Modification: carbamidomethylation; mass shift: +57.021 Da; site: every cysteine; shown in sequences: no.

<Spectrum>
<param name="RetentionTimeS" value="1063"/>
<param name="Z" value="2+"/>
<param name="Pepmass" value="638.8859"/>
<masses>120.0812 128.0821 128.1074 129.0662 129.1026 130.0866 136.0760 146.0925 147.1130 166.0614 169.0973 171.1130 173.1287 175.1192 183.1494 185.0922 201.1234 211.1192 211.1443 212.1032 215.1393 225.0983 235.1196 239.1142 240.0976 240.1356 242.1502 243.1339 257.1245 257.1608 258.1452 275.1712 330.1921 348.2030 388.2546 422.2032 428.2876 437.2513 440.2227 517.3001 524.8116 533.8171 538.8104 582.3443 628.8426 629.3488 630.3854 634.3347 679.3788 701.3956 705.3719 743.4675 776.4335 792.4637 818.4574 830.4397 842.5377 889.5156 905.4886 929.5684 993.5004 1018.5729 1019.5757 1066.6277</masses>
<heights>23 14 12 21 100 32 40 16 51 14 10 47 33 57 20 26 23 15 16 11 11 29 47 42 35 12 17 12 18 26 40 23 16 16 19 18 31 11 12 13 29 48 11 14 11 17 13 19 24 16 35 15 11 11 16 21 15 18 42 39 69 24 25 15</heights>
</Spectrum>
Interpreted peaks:
ion	m/z
y1 +K	147.11
y2 +Q	275.17
y3 +I	388.25
y4 +E	517.30
y5 +L	630.39
y6 +L	743.47
y7 +V	842.54
y8 +S	929.57
y9 +H	1066.63
y9++	533.82
y10++ +P	582.34
b2 +LP	211.14
b3 +H	348.20
b8	889.52
y1-H2O	129.10
y1-NH3	130.09
y2-H2O	257.16
y2-NH3	258.15
y9-H2O++	524.81
b3-H2O	330.19
a2	183.15
int. HSVL	437.25
ID: LPHSVLLEIQK
Reliability: 99%
Modified residues: none; Elemental formula: C59H101N15O16; Calculated monoisotopic mass: 1275.7551 Da; Explained intensity: 37%; Bond coverage: 10 of 10; Protein match: Phosphoserine aminotransferase (PSAT1, Q9Y617); Location: 17-27

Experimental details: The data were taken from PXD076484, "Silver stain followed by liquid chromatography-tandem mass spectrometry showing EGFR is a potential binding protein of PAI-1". Sample source (organism): Homo sapiens. Sample conditions: strain: Panc-1; material: pancreatic ductal adenocarcinoma cells; treatment: pull-down with bait Flag-PAI-1; extract: anti-Flag immunoprecipitate. Digestion: trypsin. Fragmentation by HCD; spectra measured on Q Exactive Plus.